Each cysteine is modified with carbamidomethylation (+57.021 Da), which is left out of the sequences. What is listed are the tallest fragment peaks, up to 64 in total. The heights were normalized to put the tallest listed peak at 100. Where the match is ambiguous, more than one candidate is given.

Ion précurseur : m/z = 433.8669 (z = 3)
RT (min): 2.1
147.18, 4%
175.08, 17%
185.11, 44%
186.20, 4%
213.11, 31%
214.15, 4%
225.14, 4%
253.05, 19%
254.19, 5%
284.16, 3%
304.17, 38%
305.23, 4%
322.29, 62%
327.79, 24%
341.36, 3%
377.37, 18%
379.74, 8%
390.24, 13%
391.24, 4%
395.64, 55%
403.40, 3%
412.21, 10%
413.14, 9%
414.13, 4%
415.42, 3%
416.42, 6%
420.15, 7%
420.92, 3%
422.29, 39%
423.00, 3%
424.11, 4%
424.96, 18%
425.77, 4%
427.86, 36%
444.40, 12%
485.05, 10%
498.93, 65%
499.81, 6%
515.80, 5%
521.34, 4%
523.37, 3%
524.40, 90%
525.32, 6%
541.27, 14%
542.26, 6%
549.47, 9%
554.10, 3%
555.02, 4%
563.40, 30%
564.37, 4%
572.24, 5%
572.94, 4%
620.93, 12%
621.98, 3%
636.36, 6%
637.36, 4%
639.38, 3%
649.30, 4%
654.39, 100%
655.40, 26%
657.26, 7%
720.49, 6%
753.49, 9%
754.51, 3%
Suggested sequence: DHCEDAQLRR
Match probability: 99%
Chemical formula: C50H82N20O19S
Monoisotopic mass: 1298.5786 Da
Matched intensity: 36%
Cleavages seen: 7 of 9
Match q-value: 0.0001
Protein: Uncharacterized protein (Tb10.6k15.1200, Q38A53)
Protein positions: 133-142
Organism: Trypanosoma brucei
Peaks accounted for:
m/z 524.40: y8^2
m/z 322.29: y5^2
m/z 395.64: y9^3
m/z 427.86: precursor-18^3
m/z 563.40: b9^2
m/z 253.05: b2
m/z 175.08: y1
m/z 444.40: y3 or y7^2
m/z 485.05: b8^2
m/z 379.74: y6^2
m/z 657.26: b5
m/z 572.24: y4
m/z 225.14: a2

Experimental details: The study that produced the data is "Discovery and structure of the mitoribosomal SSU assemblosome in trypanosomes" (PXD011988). Species sampled: Trypanosoma brucei brucei TREU927. Recorded for this sample: strain: TREU927; material: affinity-purified mitoribosomal small subunit assembly intermediate. The digest was prepared with trypsin. The mass spectrometer was LTQ Orbitrap Elite. Fragment m/z values are accurate only to about 0.5.